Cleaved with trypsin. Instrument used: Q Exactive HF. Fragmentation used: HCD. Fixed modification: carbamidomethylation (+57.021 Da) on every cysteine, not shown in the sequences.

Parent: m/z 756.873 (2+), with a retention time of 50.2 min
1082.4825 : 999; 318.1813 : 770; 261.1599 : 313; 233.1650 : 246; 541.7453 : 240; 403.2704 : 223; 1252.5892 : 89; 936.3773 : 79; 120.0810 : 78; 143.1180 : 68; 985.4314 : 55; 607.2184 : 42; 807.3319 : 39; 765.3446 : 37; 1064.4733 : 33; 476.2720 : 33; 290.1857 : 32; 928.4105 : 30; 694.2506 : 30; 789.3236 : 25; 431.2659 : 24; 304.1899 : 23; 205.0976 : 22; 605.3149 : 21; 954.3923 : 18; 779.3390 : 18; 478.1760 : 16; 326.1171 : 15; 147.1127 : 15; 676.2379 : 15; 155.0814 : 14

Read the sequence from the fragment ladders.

The uncharged mass of the precursor at m/z 756.873 (2+) is 1511.731 Da.

y series, read from the C-terminus, starting from water plus a proton (19.018):
y1 147.1127: +128.0949 = K
y ion 476.2720: +329.1593 = a gap of unknown composition
y ion 605.3149: +129.0429 = E
y ion 765.3446: +160.0297 = C(+57.02)
y ion 928.4105: +163.0659 = Y
y ion 985.4314: +57.0209 = G
y ion 1082.4825: +97.0511 = P
y ion 1252.5892: +170.1067 = a mass that would fit A + V, or G + L/I
What remains between the final y ion and the whole peptide (MH+)? 260.15 = a mass that would fit F + L/I

b series, N-terminal residue first, counted from a proton (1.007):
b2 261.1599: +260.1526 = a mass that would fit F + L/I
b3 318.1813: +57.0214 = G
b4 431.2659: +113.0846 = L/I

So far the sequence reads (260.1526 Da)GLPGYCE(329.1593 Da)K, with masses in place of the unread parts. Read L as L or I.

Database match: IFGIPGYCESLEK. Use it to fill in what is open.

260.1526 = IF (calculated 260.152)
329.1593 = SLE (calculated 329.159)
Whole peptide: calculated 1511.733 Da, measured 1511.731.

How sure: 0.99
Fragment matches:
| m/z | ion |
|---|---|
| 120.0810 | F immonium |
| 147.1127 | y1 |
| 155.0814 | int. PG |
| 205.0976 | int. FG |
| 233.1650 | a2 |
| 261.1599 | b2 |
| 290.1857 | a3 |
| 318.1813 | b3 |
| 403.2704 | a4 |
| 431.2659 | b4 |
| 476.2720 | y4 |
| 478.1760 | int. PGYC |
| 541.7453 | y9(2+) |
| 605.3149 | y5 |
| 607.2184 | int. PGYCE |
| 694.2506 | int. PGYCES |
| 765.3446 | y6 |
| 928.4105 | y7 |
| 985.4314 | y8 |
| 1064.4733 | y9-18 |
| 1082.4825 | y9 |
| 1252.5892 | y11 |